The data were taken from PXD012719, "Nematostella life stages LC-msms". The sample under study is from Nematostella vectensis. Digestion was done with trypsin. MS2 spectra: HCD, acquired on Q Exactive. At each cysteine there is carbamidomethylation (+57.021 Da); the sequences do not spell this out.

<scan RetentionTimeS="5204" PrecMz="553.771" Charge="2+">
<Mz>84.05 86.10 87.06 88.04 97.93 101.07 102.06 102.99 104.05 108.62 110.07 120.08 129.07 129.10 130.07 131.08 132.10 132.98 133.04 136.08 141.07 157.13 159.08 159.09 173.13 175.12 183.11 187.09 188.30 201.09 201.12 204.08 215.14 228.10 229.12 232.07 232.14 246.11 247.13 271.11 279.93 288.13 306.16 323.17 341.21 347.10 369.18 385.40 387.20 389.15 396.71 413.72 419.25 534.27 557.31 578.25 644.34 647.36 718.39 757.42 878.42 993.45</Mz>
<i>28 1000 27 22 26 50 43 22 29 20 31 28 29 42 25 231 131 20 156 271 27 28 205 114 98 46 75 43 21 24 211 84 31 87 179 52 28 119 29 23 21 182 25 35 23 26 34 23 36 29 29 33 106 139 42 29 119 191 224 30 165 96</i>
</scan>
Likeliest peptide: LDCALDLMR
Confidence: firm, 99%
Other candidates: none found
Chemical formula: C45H79N13O15S2 | Explained intensity: 52% | Bonds covered: 8 of 8 | Specificity: one end was not made by the enzyme | Residues the ladder does not order: none
Annotation:
86.10,imm L/I
88.04,imm D
104.05,imm M
133.04,imm C(cam)
175.12,y1
201.12,a2
204.08,internal-CA-CO
229.12,b2
232.07,internal-CA
306.16,y2
347.10,internal-DCA
389.15,b3
419.25,y3
534.27,y4
647.36,y5
718.39,y6
878.42,y7
993.45,y8